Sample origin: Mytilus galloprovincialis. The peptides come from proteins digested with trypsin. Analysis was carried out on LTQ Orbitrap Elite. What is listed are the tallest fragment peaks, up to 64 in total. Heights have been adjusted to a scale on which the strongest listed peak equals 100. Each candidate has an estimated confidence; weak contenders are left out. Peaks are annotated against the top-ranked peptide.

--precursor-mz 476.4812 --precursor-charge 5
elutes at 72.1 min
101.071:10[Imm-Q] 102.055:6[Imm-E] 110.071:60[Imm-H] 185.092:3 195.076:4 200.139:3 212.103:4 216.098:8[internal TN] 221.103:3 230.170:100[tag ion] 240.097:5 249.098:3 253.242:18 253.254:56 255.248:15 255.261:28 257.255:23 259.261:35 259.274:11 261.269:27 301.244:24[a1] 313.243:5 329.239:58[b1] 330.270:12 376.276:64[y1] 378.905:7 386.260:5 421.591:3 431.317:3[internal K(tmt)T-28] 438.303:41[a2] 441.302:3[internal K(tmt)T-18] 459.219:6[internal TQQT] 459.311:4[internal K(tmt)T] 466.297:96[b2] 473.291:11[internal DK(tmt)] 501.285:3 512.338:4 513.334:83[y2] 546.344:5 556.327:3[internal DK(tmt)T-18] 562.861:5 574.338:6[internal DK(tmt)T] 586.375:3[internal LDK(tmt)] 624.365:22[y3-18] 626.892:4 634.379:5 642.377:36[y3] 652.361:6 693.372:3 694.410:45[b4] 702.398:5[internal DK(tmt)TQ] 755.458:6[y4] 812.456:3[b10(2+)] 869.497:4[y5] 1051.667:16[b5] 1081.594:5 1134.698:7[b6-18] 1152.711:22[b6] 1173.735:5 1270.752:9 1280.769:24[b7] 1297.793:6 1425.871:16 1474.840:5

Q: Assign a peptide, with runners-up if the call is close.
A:
1. (tmt)-VHLDK(tmt)TQQTNIEHK(tmt), probability 99%

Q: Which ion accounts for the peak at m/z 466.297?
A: m/z 466.297, ion b2, the first 2 residues (VH), charge 1+.